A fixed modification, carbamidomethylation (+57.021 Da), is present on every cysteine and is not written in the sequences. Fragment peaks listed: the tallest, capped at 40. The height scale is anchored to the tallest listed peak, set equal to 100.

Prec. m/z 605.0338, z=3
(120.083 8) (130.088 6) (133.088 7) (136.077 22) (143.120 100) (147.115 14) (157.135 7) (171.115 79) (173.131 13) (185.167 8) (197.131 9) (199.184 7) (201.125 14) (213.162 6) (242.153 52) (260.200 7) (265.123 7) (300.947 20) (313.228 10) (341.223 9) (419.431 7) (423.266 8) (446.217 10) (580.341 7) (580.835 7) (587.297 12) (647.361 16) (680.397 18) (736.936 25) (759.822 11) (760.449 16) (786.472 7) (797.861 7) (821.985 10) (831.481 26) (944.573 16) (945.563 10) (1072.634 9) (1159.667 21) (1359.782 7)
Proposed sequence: GLAVLSLSQLALSHYIK
Chance of being right: 99%
Next best: none in contention
Modifications: none | Molecular formula: C84H141N21O23 | Calculated monoisotopic mass: 1812.0509 Da | Intensity explained: 81% | Protein: Helix-turn-helix domain-containing protein (RAK27_12105, A0AAW9K7L0) | Position in protein: 193-209 | Taxon: Carnobacterium maltaromaticum | Observed mass: 1812.080 Da
Fragment assignments: [(130.088, "y1-NH3"), (136.077, "imm. Y"), (143.120, "a2"), (147.115, "y1"), (171.115, "b2"), (173.131, "int(LS-CO)"), (185.167, "int(VL-CO)"), (201.125, "int(LS)"), (213.162, "int(VL)"), (242.153, "b3"), (260.200, "y2"), (313.228, "a4"), (341.223, "b4"), (423.266, "y3"), (580.341, "y10²⁺"), (647.361, "y5"), (680.397, "y12²⁺"), (736.936, "y13²⁺"), (760.449, "y6"), (786.472, "y14²⁺"), (821.985, "y15²⁺"), (831.481, "y7"), (944.573, "y8"), (1072.634, "y9"), (1159.667, "y10"), (1359.782, "y12")]

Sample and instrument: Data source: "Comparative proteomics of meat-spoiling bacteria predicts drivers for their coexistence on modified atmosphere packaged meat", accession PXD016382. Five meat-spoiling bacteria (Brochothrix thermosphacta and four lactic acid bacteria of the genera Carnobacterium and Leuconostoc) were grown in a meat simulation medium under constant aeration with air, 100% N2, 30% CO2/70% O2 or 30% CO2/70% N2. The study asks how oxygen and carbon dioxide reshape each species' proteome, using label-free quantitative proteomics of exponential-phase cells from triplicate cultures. Sample details: material: bacterial cells; medium: meat simulation medium; time: exponential growth phase. Digestion protease: trypsin. The instrument in this experiment was Q Exactive HF-X; ions were fragmented by HCD.